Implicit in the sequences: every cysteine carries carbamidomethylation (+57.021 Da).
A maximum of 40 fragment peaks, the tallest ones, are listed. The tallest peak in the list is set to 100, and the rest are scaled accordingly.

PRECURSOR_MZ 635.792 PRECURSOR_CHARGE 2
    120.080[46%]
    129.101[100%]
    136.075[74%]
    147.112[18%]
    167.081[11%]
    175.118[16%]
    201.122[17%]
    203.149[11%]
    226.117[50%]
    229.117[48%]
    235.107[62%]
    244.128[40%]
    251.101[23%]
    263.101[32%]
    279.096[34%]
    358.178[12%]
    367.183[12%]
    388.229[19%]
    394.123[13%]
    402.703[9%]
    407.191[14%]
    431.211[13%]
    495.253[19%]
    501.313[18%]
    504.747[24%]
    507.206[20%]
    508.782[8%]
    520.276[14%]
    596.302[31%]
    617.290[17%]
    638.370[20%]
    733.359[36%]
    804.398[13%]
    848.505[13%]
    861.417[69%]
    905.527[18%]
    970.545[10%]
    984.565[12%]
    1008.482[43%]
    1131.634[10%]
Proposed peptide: DFFGAHTYER[Dimethyl] (confidence 85%)
Modified residues: dimethylation on R10
Formula: C59H79N15O17
Theoretical neutral mass: 1269.5778 Da
Backbone bonds with an ion: 7 of 9
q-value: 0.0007
Protein: 6-phosphogluconate dehydrogenase, decarboxylating (Fjoh_4799, A5FAH3)
Protein positions: 447-456
Organism: Flavobacterium johnsoniae
Fragment assignments: 120.080: F immonium, 136.075: Y immonium, 203.149: y1, 235.107: a2, 263.101: b2, 358.178: y5-H2O^2+, 367.183: y5^2+, 402.703: y6^2+, 431.211: y7^2+, 495.253: y3, 504.747: y8^2+, 596.302: y4, 733.359: y5, 804.398: y6, 861.417: y7, 1008.482: y8

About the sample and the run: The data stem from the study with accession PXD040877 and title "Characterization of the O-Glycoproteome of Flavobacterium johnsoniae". Sample origin: Flavobacterium johnsoniae UW101. Proteins were cut into peptides with trypsin. The mass spectrometer used for acquisition was Orbitrap Fusion Lumos.